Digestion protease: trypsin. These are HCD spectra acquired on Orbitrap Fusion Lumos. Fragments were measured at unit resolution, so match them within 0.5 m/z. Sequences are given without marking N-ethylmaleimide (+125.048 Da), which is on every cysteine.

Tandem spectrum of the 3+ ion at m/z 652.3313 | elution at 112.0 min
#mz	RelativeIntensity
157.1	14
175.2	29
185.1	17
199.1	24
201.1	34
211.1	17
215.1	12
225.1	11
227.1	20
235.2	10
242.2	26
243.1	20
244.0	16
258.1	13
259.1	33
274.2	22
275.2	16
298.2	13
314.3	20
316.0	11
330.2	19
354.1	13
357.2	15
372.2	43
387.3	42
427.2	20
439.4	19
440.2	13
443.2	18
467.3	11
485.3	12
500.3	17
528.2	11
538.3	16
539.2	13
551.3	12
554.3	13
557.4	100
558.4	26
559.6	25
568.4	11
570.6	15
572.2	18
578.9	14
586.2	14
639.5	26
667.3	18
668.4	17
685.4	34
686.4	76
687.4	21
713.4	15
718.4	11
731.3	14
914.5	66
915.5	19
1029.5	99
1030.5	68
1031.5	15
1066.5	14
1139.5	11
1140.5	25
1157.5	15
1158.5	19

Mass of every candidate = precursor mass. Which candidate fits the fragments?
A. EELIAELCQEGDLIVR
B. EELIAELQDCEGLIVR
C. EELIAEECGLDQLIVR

B fits best. How many b and y ions match? 10 for A, 14 for B and 9 for C.

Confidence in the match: high, 99%
Marked peaks: y1 = 175.2, y2 = 274.2, y3 = 387.3, y4 = 500.3, y5 = 557.4, y6 = 686.4, y7 = 914.5, y8 = 1029.5, y9 = 1157.5, b2 = 259.1, b3 = 372.2, b4 = 485.3, b6 = 685.4, y1-H2O = 157.1, y9-NH3 = 1140.5, b4-H2O = 467.3, b5-H2O = 538.3, b6-H2O = 667.3, y5 iso1 = 558.4, y6 iso1 = 687.4, y7 iso1 = 915.5, y8 iso1 = 1030.5